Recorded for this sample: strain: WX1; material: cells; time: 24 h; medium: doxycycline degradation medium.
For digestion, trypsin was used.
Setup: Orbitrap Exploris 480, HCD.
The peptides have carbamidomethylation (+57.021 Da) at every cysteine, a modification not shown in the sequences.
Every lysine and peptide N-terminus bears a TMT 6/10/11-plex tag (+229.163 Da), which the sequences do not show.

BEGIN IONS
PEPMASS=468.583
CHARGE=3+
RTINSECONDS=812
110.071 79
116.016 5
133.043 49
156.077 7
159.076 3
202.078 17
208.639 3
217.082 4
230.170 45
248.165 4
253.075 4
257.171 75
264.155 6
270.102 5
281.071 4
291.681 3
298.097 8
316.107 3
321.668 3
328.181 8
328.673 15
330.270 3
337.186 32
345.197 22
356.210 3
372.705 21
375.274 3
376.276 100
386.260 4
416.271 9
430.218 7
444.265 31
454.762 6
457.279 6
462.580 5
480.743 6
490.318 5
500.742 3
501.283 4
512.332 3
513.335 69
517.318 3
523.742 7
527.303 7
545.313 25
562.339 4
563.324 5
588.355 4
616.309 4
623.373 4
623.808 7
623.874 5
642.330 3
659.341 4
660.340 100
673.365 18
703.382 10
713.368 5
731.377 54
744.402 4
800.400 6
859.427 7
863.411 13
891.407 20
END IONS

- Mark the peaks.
  immonium H = 110.07, immonium C(cam) = 133.04, TD internal = 217.08, intact tag = 230.17, y2^2+ = 257.17, CH-28 internal = 270.10, CH internal = 298.10, y3-17^2+ = 328.67, y3^2+ = 337.19, b1 = 345.20, y4^2+ = 372.71, y1 = 376.28, a2 = 416.27, y5^2+ = 430.22, b2 = 444.27, parent-18^3+ = 462.58, y6^2+ = 480.74, y2 = 513.34, a3 = 517.32, b3-18 = 527.30, b3 = 545.31, b4-18 = 642.33, b4 = 660.34, y3 = 673.37, a5 = 703.38, b5-18 = 713.37, b5 = 731.38, y4 = 744.40, y5 = 859.43, a6 = 863.41, b6 = 891.41

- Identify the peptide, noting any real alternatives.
  DVTDACHK [confident, 99%]

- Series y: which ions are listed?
  y1, y2, y3, y4, y5 and y6.

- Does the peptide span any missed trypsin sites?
  No, none.

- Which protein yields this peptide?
  Fumarate hydratase class I (EG352_13945, A0A5R9PQG4, Chryseobacterium indologenes), residues 464 to 471.